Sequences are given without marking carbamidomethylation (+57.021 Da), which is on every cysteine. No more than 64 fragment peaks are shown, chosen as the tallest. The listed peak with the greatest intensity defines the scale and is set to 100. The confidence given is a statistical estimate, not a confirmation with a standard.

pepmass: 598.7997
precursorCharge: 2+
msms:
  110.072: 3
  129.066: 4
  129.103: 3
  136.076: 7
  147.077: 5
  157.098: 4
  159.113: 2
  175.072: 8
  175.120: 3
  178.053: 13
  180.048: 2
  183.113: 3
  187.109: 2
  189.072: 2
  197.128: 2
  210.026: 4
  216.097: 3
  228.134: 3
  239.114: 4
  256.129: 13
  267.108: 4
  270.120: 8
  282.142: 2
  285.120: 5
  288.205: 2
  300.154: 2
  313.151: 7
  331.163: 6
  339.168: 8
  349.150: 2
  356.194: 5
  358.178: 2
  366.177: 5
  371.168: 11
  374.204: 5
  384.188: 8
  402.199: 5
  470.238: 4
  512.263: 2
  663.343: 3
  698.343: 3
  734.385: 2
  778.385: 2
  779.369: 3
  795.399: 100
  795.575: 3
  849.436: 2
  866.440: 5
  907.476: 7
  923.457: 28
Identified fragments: 270.120: y2; 371.168: y3; 470.238: y4; 698.343: y6; 795.399: y7; 866.440: y8; 923.457: y9; 175.072: b2; 331.163: b4; 402.199: b5; 778.385: y7-NH3; 256.129: b3-H2O; 313.151: b4-H2O; 384.188: b5-H2O; 147.077: a2; 374.204: a5; 129.066: internal-GA; 129.103: internal-VG-CO; 157.098: internal-VG; 159.113: internal-SV-CO; 187.109: internal-SV; 197.128: internal-PV; 228.134: internal-VGA; 239.114: internal-TH; 663.343: internal-PVEVTH; 110.072: imm(H)
Peptide call: SSVGAPVEVTHN
ID confidence: near certain
Other possibilities: none
Mods: none
Calculated mass: 1195.5833 Da
Intensity explained: 73%
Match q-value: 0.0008
Protein: Regulator of nonsense transcripts 1 (UPF1, Q92900)
Position in protein: 408-419
Taxon: Homo sapiens
Peptide ends: one end was not made by the enzyme

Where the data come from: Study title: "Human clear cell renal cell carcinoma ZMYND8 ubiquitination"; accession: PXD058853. The specimen is from Homo sapiens. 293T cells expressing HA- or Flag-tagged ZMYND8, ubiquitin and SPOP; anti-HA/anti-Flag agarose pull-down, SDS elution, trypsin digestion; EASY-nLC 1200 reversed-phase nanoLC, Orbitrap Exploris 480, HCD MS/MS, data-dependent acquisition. Experimental condition: strain: HEK293T; material: cell lysate immunoprecipitate; genotype: overexpression of tagged ZMYND8, ubiquitin and SPOP. Enzymatic digestion was performed using trypsin. Processing: isotope clusters collapsed and converted to charge 1; other peaks left as measured.